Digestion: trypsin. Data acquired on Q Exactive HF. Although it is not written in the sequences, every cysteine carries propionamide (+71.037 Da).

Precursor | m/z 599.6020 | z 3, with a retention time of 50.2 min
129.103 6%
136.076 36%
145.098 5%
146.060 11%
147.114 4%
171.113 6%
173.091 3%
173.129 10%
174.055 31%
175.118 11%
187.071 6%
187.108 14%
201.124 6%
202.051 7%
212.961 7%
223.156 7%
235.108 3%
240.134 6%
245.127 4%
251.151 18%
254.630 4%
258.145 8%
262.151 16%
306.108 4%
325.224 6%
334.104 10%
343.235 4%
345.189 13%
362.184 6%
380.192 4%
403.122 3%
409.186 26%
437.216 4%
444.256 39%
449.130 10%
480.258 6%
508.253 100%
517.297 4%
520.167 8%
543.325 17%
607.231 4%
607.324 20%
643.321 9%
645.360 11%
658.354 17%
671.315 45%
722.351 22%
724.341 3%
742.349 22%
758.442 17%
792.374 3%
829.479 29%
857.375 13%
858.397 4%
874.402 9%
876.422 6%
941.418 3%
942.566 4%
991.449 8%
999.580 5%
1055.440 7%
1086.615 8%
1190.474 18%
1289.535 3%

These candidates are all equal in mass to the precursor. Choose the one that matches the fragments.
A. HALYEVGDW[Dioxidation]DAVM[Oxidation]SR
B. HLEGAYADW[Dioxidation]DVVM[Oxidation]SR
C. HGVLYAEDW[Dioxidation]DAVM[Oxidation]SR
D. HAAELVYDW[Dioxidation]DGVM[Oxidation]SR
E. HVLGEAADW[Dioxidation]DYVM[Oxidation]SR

Answer B: HLEGAYADW[Dioxidation]DVVM[Oxidation]SR. For the b and y ions, the match counts are 6 for A, 16 for B, 6 for C, 6 for D and 9 for E.

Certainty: 0.90
Fragment assignments: 175.118 -> y1 | 262.151 -> y2 | 409.186 -> y3 | 607.324 -> y5 | 722.351 -> y6 | 1055.440 -> y8 | 251.151 -> b2 | 380.192 -> b3 | 437.216 -> b4 | 508.253 -> b5 | 254.630 -> b5²⁺ | 671.315 -> b6 | 742.349 -> b7 | 857.375 -> b8 | 1190.474 -> b10 | 1289.535 -> b11 | 245.127 -> y2-NH3 | 345.189 -> y3-CH4SO | 444.256 -> y4-CH4SO | 543.325 -> y5-CH4SO | 658.354 -> y6-CH4SO | 876.422 -> y7-CH4SO | 991.449 -> y8-CH4SO | 362.184 -> b3-H2O | 724.341 -> b7-H2O | 223.156 -> a2 | 480.258 -> a5 | 643.321 -> a6 | 187.071 -> int. EG | 235.108 -> int. AY | 306.108 -> int. DW[Dioxidation]-CO | 334.104 -> int. DW[Dioxidation] | 449.130 -> int. DW[Dioxidation]D | 520.167 -> int. ADW[Dioxidation]D | 136.076 -> imm Y